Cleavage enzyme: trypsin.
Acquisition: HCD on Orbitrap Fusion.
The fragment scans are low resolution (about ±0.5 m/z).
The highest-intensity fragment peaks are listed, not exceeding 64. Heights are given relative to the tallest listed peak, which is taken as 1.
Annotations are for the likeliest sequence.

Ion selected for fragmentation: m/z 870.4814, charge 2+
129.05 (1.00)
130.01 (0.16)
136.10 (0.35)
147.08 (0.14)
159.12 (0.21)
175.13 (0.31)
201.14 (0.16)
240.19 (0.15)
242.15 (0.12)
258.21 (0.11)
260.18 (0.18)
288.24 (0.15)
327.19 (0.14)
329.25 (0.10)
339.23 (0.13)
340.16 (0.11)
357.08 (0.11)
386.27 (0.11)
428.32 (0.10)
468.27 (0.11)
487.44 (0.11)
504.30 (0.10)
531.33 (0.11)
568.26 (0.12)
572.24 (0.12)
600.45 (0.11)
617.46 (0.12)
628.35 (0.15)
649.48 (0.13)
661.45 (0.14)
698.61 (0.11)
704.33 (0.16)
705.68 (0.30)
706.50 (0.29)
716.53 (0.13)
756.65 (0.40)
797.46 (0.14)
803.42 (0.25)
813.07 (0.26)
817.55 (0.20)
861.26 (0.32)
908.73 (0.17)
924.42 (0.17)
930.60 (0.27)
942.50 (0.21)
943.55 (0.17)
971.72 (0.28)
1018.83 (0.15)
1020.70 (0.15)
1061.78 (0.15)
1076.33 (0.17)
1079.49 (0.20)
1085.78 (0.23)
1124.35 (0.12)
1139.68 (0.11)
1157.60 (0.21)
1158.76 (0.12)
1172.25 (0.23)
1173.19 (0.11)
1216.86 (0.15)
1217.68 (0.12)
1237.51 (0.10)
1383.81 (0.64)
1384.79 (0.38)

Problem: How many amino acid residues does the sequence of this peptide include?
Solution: Residues: 16.

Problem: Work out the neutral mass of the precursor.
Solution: The value is 1738.948 Da, the product of (m/z − 1.00728) and 2.

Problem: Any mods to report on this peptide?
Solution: No, none.

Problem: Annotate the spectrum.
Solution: 147.08: y1 | 260.18: y2 | 704.33: y7 | 817.55: y8 | 930.60: y9 | 1157.60: y11 | 1383.81: y13 | 756.65: y14^2+ | 813.07: y15^2+ | 357.08: b3 | 129.05: y1-18 | 242.15: y2-18 | 428.32: y4-18 | 1139.68: y11-18 | 339.23: b3-18 | 201.14: a2 | 329.25: a3 | 861.26: precursor-18^2+ | 1158.76: y11 iso1 | 1384.79: y13 iso1

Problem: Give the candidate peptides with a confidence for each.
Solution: DIKPENLLLGSNGELK 0.99

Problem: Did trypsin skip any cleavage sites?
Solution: Missed cleavages: none.